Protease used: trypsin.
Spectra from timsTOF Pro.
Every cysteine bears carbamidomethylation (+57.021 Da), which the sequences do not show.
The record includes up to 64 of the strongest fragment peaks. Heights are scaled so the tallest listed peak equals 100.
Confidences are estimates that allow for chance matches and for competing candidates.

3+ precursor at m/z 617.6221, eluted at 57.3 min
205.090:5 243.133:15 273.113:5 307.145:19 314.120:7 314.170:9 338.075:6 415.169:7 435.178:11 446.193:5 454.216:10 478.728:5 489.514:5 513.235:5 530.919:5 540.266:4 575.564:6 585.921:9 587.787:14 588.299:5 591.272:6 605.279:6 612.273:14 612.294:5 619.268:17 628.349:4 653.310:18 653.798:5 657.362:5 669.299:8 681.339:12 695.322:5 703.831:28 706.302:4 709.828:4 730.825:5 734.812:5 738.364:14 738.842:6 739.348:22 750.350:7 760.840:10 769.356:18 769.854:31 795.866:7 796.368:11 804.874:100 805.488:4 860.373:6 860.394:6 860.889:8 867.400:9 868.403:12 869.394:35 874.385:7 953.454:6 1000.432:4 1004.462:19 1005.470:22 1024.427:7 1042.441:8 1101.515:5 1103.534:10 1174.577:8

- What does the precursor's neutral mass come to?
  1849.844 Da, i.e. (m/z − 1.00728) × 3.

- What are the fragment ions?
  y2 (307.15); y3 (454.22); y5 (681.34); y6 (738.36); y7 (867.40); y8 (1004.46); y9 (1103.53); y10 (1174.58); y10(2+) (587.79); y11(2+) (653.31); y12(2+) (703.83); y13(2+) (769.36); y13(3+) (513.24); y14(2+) (804.87); y15(2+) (869.39); b2 (243.13); b3 (314.17); y12-17(2+) (695.32); y13-17(2+) (760.84); y14-18(2+) (795.87); y14-17(2+) (796.37); y15-18(2+) (860.39); y15-17(2+) (860.89); internal-AMTM (435.18); y13(2+) M+1 (769.85); y8 M+1 (1005.47)

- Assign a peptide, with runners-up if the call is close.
  LEAMTMAVHEGNIFCK
How sure: 99%
Other candidates: none